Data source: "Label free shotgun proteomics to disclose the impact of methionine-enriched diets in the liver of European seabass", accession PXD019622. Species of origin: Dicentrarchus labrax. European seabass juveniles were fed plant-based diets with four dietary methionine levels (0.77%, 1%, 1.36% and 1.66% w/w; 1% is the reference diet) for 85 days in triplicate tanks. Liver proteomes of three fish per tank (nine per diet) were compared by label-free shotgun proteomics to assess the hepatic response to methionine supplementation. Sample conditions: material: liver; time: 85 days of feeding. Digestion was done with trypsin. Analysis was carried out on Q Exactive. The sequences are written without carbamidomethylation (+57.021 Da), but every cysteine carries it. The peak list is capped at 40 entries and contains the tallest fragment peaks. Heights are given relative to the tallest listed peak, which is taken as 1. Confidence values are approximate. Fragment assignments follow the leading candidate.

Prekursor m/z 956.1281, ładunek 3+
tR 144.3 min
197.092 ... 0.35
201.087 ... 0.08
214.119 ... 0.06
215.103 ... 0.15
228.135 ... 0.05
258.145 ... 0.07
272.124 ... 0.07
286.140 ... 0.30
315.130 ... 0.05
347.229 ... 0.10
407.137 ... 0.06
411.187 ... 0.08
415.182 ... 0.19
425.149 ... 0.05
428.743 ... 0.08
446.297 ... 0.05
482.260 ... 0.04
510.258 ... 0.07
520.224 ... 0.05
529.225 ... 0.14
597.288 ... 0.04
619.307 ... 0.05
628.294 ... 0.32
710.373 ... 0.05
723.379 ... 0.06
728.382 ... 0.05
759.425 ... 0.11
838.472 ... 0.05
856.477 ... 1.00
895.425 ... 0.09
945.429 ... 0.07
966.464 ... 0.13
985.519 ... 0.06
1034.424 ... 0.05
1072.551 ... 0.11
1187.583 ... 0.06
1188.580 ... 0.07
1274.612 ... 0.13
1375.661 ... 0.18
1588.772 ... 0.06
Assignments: y3 +SLK = 347.229; y4 +V = 446.297; y7 +PSE = 759.425; y8 +P = 856.477; y8^2 = 428.743; y9 +E = 985.519; y10 +S = 1072.551; y11 +D = 1187.583; y12 +S = 1274.612; y13 +T = 1375.661; y15 +NV = 1588.772; b2 +[+42.0106]-TA = 215.103; b3 +A = 286.140; b4 +E = 415.182; b5 +N = 529.225; b6 +V = 628.294; y8-H2O = 838.472; b2-H2O = 197.092; b9-H2O = 1034.424; a3 = 258.145; internal-AE = 201.087; internal-NV = 214.119; internal-IN = 228.135; internal-AAE = 272.124; internal-AEN = 315.130; internal-CYT-H2O = 407.137; internal-SEPP = 411.187; internal-CYT = 425.149; internal-PPSEV = 510.258; internal-PPSEVS = 597.288; y11 M+1 = 1188.580
Candidates, best first: {"[+42.0106]-TAAENVCYTLINVTSDSEPPSEVSLK": "99%"}
PTMs: acetylation on the N-terminus
Formula: C122H196N30O47S
Matched intensity: 88%
Cleavages seen: 15 of 25
From protein: Coatomer subunit beta (copb1, A0A8C4H7M8)
Location: 2-27
Organism: Dicentrarchus labrax
Stretches of unproven order: T1-A2, C7-I11, N12-V13, P20-E22, S24-K26